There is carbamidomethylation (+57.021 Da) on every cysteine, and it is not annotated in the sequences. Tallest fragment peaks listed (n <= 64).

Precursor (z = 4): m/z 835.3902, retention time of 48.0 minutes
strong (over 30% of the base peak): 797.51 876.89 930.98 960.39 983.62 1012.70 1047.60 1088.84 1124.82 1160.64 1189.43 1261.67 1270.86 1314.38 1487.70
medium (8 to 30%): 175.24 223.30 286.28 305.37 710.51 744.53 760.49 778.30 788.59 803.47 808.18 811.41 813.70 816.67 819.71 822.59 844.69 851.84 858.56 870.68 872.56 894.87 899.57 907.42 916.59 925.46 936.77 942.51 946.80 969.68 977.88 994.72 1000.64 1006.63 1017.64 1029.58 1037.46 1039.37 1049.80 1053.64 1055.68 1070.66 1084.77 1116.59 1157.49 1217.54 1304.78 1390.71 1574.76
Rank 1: SSESASYSYEATGKTSKSPETISYSYEITGK - very high
Molecular formula: C144H220N34O57; Mass error: -1.3 ppm; Backbone bonds with an ion: 21 of 30; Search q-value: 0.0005; Species: Pogona vitticeps; Observed mass: 3337.532 Da
Ion assignments: 175.24 is b2, 286.28 is b3-H2O, 305.37 is y3, 710.51 is y6, 797.51 is y7, 851.84 is y15++, 876.89 is y24+++, 930.98 is y25+++, 942.51 is y8-H2O, 960.39 is y8, 983.62 is y27+++, 1012.70 is y28+++, 1029.58 is y9-H2O or y19-H2O++, 1039.37 is b20++, 1047.60 is y9, 1055.68 is y29+++, 1084.77 is y30+++, 1088.84 is y20++, 1124.82 is y21++, 1160.64 is y10, 1189.43 is y22++, 1261.67 is y11, 1270.86 is y23++, 1314.38 is y24++, 1390.71 is y12, 1487.70 is y13, 1574.76 is y14

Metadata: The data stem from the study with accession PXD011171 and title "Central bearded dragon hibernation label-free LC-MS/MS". Sample: Pogona vitticeps. Digestion protease: trypsin. MS used: Orbitrap Fusion Lumos. Fragment m/z values are accurate only to about 0.5.